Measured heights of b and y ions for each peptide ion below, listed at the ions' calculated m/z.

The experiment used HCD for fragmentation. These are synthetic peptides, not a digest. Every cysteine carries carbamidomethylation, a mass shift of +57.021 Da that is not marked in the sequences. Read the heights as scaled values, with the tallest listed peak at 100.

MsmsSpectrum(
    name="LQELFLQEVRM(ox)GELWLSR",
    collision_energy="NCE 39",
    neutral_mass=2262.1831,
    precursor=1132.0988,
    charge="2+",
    ms2={1256.700: (2, "b10+"), 1100.599: (100, "b9+"), 872.488: (1, "b7+"), 860.462: (7, "y7+"), 803.441: (1, "y6+"), 744.429: (2, "b6+"), 674.398: (8, "y5+"), 631.345: (4, "b5+"), 561.314: (4, "y4+"), 484.277: (6, "b4+"), 375.235: (3, "y3+"), 371.193: (25, "b3+"), 262.151: (4, "y2+"), 242.150: (21, "b2+"), 175.119: (16, "y1+")}
)

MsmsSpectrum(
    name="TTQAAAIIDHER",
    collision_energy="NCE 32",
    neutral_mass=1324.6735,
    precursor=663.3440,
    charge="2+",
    ms2={1123.585: (27, "y10+"), 995.527: (84, "y9+"), 924.490: (100, "y8+"), 853.453: (97, "y7+"), 782.416: (65, "y6+"), 669.331: (72, "y5+"), 657.357: (3, "b7+"), 612.820: (8, "y11++"), 562.296: (12, "y10++"), 556.247: (36, "y4+"), 544.273: (13, "b6+"), 498.267: (7, "y9++"), 473.235: (10, "b5+"), 462.749: (7, "y8++"), 441.220: (76, "y3+"), 427.230: (5, "y7++"), 402.198: (28, "b4+"), 391.711: (5, "y6++"), 331.161: (22, "b3+"), 304.162: (8, "y2+"), 203.103: (19, "b2+"), 175.119: (10, "y1+")}
)

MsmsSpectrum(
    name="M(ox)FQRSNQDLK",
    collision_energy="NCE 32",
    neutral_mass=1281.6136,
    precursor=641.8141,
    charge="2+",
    ms2={1136.515: (24, "b9+"), 1023.431: (95, "b8+"), 988.517: (5, "y8+"), 908.404: (5, "b7+"), 780.346: (5, "b6+"), 704.357: (7, "y6+"), 579.271: (5, "b4+"), 512.219: (37, "b8++"), 454.706: (7, "b7++"), 423.170: (5, "b3+"), 375.224: (12, "y3+"), 295.111: (7, "b2+"), 260.197: (100, "y2+"), 147.113: (56, "y1+")}
)

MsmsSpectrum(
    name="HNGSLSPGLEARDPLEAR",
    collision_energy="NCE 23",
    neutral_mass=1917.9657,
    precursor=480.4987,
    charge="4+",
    ms2={750.353: (5, "b8+"), 716.352: (1, "b14++"), 705.870: (5, "y13++"), 662.354: (78, "y12++"), 613.828: (34, "y11++"), 596.279: (25, "b6+"), 585.336: (14, "y5+"), 528.775: (16, "y9++"), 509.247: (25, "b5+"), 470.916: (7, "y13+++"), 464.254: (8, "y8++"), 441.905: (100, "y12+++"), 396.163: (7, "b4+"), 390.547: (1, "y10+++"), 375.680: (1, "b8++"), 375.199: (2, "y3+"), 298.643: (9, "b6++"), 252.109: (3, "b2+"), 246.156: (5, "y2+")}
)

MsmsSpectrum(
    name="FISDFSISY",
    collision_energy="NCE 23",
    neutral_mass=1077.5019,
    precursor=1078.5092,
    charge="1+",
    ms2={897.435: (34, "b8+"), 818.357: (13, "y7+"), 810.403: (67, "b7+"), 731.325: (5, "y6+"), 697.319: (100, "b6+"), 616.298: (13, "y5+"), 610.287: (64, "b5+"), 469.229: (8, "y4+"), 463.219: (41, "b4+"), 382.197: (4, "y3+"), 348.192: (10, "b3+"), 269.113: (7, "y2+"), 261.160: (8, "b2+")}
)

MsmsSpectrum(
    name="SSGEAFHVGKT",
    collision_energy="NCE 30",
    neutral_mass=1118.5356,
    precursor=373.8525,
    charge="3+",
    ms2={945.479: (6, "y9+"), 888.457: (12, "y8+"), 759.415: (86, "y7+"), 688.378: (49, "y6+"), 541.309: (98, "y5+"), 516.759: (10, "y10++"), 473.243: (57, "y9++"), 444.732: (18, "y8++"), 404.250: (69, "y4+"), 380.211: (53, "y7++"), 344.692: (27, "y6++"), 305.182: (65, "y3+"), 271.158: (47, "y5++"), 248.160: (35, "y2+"), 175.071: (100, "b2+"), 120.066: (98, "y1+")}
)

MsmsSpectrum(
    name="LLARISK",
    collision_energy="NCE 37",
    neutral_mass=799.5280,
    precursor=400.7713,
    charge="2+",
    ms2={687.451: (80, "y6+"), 654.430: (3, "b6+"), 574.367: (100, "y5+"), 503.330: (6, "y4+"), 454.314: (16, "b4+"), 347.229: (6, "y3+"), 344.229: (6, "y6++"), 234.145: (13, "y2+"), 227.175: (7, "b2+"), 147.113: (10, "y1+")}
)

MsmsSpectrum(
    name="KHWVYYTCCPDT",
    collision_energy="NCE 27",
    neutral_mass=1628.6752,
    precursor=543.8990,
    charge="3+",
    ms2={1298.545: (8, "b9+"), 1138.514: (27, "b8+"), 978.483: (24, "b7+"), 877.436: (39, "b6+"), 755.816: (32, "b11++"), 714.372: (61, "b5+"), 649.776: (76, "b9++"), 569.761: (31, "b8++"), 551.309: (52, "b4+"), 492.176: (7, "y4+"), 489.745: (26, "b7++"), 452.240: (23, "b3+"), 439.221: (23, "b6++"), 357.690: (19, "b5++"), 332.145: (56, "y3+"), 266.161: (26, "b2+"), 235.092: (16, "y2+"), 120.066: (100, "y1+")}
)

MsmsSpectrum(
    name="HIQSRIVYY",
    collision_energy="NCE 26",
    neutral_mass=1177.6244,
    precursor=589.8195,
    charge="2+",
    ms2={1041.573: (39, "y8+"), 928.489: (100, "y7+"), 834.494: (19, "b7+"), 800.430: (8, "y6+"), 735.426: (6, "b6+"), 499.283: (53, "b8++"), 417.751: (33, "b7++"), 368.217: (8, "b6++"), 345.145: (14, "y2+"), 251.150: (47, "b2+"), 182.081: (22, "y1+")}
)

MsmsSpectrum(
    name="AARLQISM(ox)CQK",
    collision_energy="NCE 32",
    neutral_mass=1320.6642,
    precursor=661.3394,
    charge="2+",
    ms2={1175.566: (27, "b10+"), 1047.507: (29, "b9+"), 887.477: (60, "b8+"), 740.441: (62, "b7+"), 669.269: (36, "y5+"), 653.409: (98, "b6+"), 540.325: (58, "b5+"), 435.202: (59, "y3+"), 412.267: (14, "b4+"), 370.724: (11, "b7++"), 299.183: (42, "b3+"), 275.171: (33, "y2+"), 147.113: (100, "y1+")}
)

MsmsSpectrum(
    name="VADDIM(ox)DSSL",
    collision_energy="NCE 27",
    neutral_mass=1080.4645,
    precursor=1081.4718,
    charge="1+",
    ms2={982.403: (6, "y9+"), 950.377: (33, "b9+"), 911.366: (9, "y8+"), 863.345: (51, "b8+"), 796.339: (4, "y7+"), 776.313: (72, "b7+"), 681.312: (21, "y6+"), 661.286: (61, "b6+"), 568.228: (100, "y5+"), 514.251: (43, "b5+"), 401.167: (35, "b4+"), 306.166: (2, "y3+"), 286.140: (5, "b3+"), 219.134: (1, "y2+"), 171.113: (3, "b2+")}
)

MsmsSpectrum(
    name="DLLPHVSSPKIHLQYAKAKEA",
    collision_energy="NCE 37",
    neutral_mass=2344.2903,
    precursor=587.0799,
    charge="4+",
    ms2={1158.627: (5, "y10+"), 1021.568: (9, "y9+"), 908.484: (9, "y8+"), 885.499: (25, "y16++"), 835.965: (25, "y15++"), 792.449: (9, "y14++"), 783.444: (8, "b14++"), 780.425: (14, "y7+"), 748.933: (13, "y13++"), 700.406: (5, "y12++"), 675.382: (5, "b6+"), 668.706: (27, "y18+++"), 662.872: (6, "b12++"), 636.359: (45, "y11++"), 617.362: (10, "y6+"), 579.817: (16, "y10++"), 576.314: (5, "b5+"), 557.646: (4, "y15+++"), 546.325: (16, "y5+"), 511.287: (5, "y9++"), 418.230: (12, "y4+"), 347.193: (19, "y3+"), 342.202: (8, "b3+"), 229.118: (100, "b2+"), 219.098: (10, "y2+")}
)

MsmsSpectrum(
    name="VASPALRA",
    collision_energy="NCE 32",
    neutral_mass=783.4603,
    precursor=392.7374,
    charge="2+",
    ms2={685.399: (56, "y7+"), 614.362: (100, "y6+"), 527.330: (91, "y5+"), 430.277: (53, "y4+"), 359.240: (23, "y3+"), 307.685: (5, "y6++"), 264.169: (74, "y5++"), 258.145: (7, "b3+"), 246.156: (4, "y2+"), 171.113: (60, "b2+")}
)